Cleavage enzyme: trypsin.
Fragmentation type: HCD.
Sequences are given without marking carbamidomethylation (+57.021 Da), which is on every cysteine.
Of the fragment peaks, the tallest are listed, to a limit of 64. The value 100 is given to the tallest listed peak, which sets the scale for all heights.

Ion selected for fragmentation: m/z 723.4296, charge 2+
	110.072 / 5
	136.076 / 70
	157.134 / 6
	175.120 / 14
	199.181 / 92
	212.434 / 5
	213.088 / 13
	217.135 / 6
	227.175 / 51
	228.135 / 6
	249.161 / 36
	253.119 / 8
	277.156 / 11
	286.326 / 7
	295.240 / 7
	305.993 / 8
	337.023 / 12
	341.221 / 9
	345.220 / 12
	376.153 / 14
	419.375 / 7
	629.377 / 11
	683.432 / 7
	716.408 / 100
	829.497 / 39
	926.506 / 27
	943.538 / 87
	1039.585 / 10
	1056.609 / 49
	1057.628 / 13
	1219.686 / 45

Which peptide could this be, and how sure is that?
* LIYLNLSNNLIR | confident, 99%

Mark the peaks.
imm. Y (136.076) | y1 (175.120) | a2 (199.181) | b2 (227.175) | internal-LN (228.135) | internal-IY-CO (249.161) | internal-IY (277.156) | internal-LNL (341.221) | y5 (629.377) | y6 (716.408) | y7 (829.497) | y8-NH3 (926.506) | y8 (943.538) | y9-NH3 (1039.585) | y10 (1219.686)

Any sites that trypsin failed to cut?
Zero missed sites.

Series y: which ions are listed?
y1, y5, y6, y7, y8 and y10.